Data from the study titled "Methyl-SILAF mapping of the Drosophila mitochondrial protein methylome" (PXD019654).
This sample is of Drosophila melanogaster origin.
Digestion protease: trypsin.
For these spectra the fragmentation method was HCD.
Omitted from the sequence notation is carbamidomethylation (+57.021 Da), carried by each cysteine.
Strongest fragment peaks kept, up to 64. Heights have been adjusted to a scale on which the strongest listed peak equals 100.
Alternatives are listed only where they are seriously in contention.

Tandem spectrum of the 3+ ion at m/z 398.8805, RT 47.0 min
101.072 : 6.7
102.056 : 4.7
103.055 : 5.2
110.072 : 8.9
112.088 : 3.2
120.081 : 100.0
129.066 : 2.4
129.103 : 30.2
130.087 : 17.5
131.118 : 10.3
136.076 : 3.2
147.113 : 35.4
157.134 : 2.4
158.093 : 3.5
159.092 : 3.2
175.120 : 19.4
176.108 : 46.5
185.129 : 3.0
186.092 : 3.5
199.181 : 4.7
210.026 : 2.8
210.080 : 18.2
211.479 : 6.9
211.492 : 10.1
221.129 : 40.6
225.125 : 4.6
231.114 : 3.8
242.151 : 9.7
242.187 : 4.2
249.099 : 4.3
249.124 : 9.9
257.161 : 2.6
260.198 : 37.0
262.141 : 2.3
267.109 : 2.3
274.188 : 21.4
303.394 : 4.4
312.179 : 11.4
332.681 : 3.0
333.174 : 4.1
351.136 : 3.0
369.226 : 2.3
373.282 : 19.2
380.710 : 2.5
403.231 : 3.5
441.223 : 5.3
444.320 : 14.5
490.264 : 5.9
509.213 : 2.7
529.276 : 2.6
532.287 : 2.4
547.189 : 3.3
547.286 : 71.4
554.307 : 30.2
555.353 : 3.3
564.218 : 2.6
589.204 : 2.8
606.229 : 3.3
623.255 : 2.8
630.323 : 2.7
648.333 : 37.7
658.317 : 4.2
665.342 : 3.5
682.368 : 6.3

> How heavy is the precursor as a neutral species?
Evaluating 3 × (m/z − 1.00728) gives 1193.620 Da.

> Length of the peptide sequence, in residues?
10 residues in total.

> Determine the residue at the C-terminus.
Lysine, i.e. K.

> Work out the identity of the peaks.
101.072: imm(Q) | 102.056: imm(E) | 110.072: imm(H) | 129.103: y1-H2O+ | 130.087: y1-NH3+ | 147.113: y1+ | 242.187: y2-H2O+ | 260.198: y2+ | 373.282: y3+ | 444.320: y4+ | 509.213: b4+ | 532.287: y9-NH3++ | 555.353: y5-NH3+ | 606.229: b5-NH3+ | 623.255: b5+

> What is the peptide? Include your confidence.
NQHENQAILK
Posterior probability: 99%

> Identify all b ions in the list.
b4 and b5.

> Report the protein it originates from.
Large ribosomal subunit protein eL33 (RpL35A, Q9VNB9), residues 65 to 74.